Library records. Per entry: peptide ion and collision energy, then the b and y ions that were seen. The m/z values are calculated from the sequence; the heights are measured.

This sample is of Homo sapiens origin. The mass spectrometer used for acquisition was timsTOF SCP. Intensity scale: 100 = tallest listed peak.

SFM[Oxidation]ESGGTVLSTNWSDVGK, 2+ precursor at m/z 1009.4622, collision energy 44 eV
m/z 303.2027 (45) y3
m/z 382.1431 (100) b3
m/z 418.2296 (50) y4
m/z 505.2617 (38) y5
m/z 511.1857 (28) b4
m/z 598.2177 (52) b5
m/z 655.2392 (44) b6
m/z 691.3409 (65) y6
m/z 712.2607 (39) b7
m/z 805.3839 (33) y7
m/z 813.3083 (6) b8
m/z 906.4316 (60) y8
m/z 912.3768 (23) b9
m/z 993.4636 (27) y9
m/z 1025.4608 (28) b10
m/z 1106.5476 (28) y10
m/z 1205.6161 (34) y11
m/z 1213.5405 (22) b12

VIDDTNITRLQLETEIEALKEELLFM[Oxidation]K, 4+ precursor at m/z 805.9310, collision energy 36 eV
m/z 294.1482 (48) y2
m/z 328.1867 (76) b3
m/z 441.2166 (43) y3
m/z 443.2137 (29) b4
m/z 658.3043 (54) b6
m/z 667.3848 (45) y5
m/z 691.8856 (62) b12^2
m/z 771.3883 (12) b7
m/z 806.9307 (88) b14^2
m/z 855.4551 (100) y14^2
m/z 925.4699 (37) y7

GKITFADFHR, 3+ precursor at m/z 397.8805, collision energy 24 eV
m/z 396.6930 (65) y6^2
m/z 459.2463 (58) y3
m/z 574.2732 (65) y4
m/z 618.3610 (75) b6
m/z 645.3104 (70) y5
m/z 792.3787 (16) y6
m/z 893.4265 (100) y7

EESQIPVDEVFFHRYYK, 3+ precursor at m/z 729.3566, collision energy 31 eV
m/z 346.1245 (54) b3
m/z 473.2395 (100) y3
m/z 474.1831 (39) b4
m/z 587.2672 (66) b5
m/z 644.8273 (81) y9^2
m/z 702.3408 (76) y10^2
m/z 800.4014 (95) y12^2
m/z 856.9434 (76) y13^2
m/z 964.4887 (55) y15^2
m/z 1060.5363 (28) y7

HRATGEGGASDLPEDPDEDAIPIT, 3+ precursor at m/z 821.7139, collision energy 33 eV
m/z 233.1496 (24) y2
m/z 330.2024 (100) y3
m/z 443.2864 (3) y4
m/z 520.2312 (31) b11^2
m/z 576.7733 (35) b12^2
m/z 747.3344 (30) b15^2
m/z 766.3591 (28) b8
m/z 837.3962 (19) b9
m/z 853.3743 (20) b17^2
m/z 917.8956 (33) b18^2
m/z 924.4282 (60) b10
m/z 975.4090 (28) b19^2
m/z 1010.9276 (68) b20^2
m/z 1039.4552 (26) b11
m/z 1067.4696 (44) b21^2
m/z 1152.5392 (25) b12
m/z 1172.5381 (27) b23^2

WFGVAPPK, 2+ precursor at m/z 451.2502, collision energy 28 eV
m/z 244.1656 (100) y2
m/z 341.2183 (96) y3
m/z 391.1765 (91) b3
m/z 412.2554 (83) y4
m/z 511.3239 (62) y5
m/z 568.3453 (98) y6
m/z 658.3348 (56) b6
m/z 715.4138 (79) y7

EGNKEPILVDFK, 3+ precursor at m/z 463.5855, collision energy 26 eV
m/z 294.1812 (100) y2
m/z 508.2766 (47) y4
m/z 558.2518 (52) b5
m/z 621.3607 (59) y5
m/z 655.3046 (48) b6
m/z 831.4975 (53) y7
m/z 881.4727 (58) b8

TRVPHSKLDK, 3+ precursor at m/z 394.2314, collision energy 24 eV
m/z 296.1717 (48) b5^2
m/z 357.2245 (84) b3
m/z 375.2238 (19) y3
m/z 403.7352 (89) b7^2
m/z 454.2773 (41) b4
m/z 462.2691 (66) y8^2
m/z 517.7907 (61) b9^2
m/z 540.3196 (30) y9^2
m/z 590.3508 (55) y5
m/z 591.3362 (100) b5
m/z 678.3682 (68) b6
m/z 727.4097 (18) y6

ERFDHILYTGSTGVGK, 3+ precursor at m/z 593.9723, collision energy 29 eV
m/z 204.1343 (3) y2
m/z 343.1562 (60) b5^2
m/z 399.6983 (100) b6^2
m/z 456.2403 (45) b7^2
m/z 461.2718 (44) y5
m/z 537.7720 (45) b8^2
m/z 605.3253 (21) y7
m/z 685.3052 (65) b5
m/z 706.3730 (26) y8
m/z 798.3893 (39) b6
m/z 817.4021 (38) b15^2
m/z 869.4363 (22) y9
m/z 982.5204 (17) y10

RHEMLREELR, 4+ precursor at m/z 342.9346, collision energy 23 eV
m/z 288.2030 (71) y2
m/z 294.1673 (47) b2
m/z 351.6983 (80) y5^2
m/z 408.2403 (68) y6^2
m/z 417.2456 (32) y3
m/z 423.2099 (62) b3
m/z 473.7606 (100) y7^2
m/z 538.2819 (44) y8^2
m/z 554.2504 (75) b4

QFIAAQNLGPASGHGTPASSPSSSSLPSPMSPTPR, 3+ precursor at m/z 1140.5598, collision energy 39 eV
m/z 389.2183 (63) b3
m/z 436.7184 (83) y8^2
m/z 470.2722 (39) y4
m/z 531.2925 (98) b5
m/z 557.3042 (96) y5
m/z 659.3511 (66) b6
m/z 773.3940 (60) b7
m/z 775.8892 (90) b16^2
m/z 785.3975 (76) y7
m/z 807.8932 (25) y16^2
m/z 886.4781 (39) b8
m/z 903.4501 (56) b19^2
m/z 935.4542 (100) y19^2
m/z 969.4822 (36) y9
m/z 1039.0085 (61) b22^2
m/z 1082.5663 (50) y10
m/z 1111.5895 (39) b11
m/z 1343.6624 (16) y13

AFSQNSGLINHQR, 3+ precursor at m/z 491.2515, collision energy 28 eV
m/z 303.1775 (57) y2
m/z 334.1854 (100) y5^2
m/z 440.2365 (68) y3
m/z 519.7756 (93) y9^2
m/z 554.2794 (57) y4
m/z 583.8049 (55) y10^2
m/z 627.3209 (82) y11^2
m/z 667.3634 (59) y5
m/z 700.8551 (43) y12^2
m/z 780.4475 (49) y6
m/z 837.4689 (59) y7
m/z 924.5010 (30) y8
m/z 1038.5439 (21) y9

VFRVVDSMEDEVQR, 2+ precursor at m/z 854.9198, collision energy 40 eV
m/z 303.1775 (95) y2
m/z 402.2459 (100) y3
m/z 531.2885 (100) y4
m/z 646.3155 (94) y5
m/z 716.4090 (49) b6
m/z 803.4410 (66) b7
m/z 934.4815 (67) b8
m/z 993.4306 (26) y8
m/z 1178.5510 (70) b10
m/z 1307.5936 (12) b11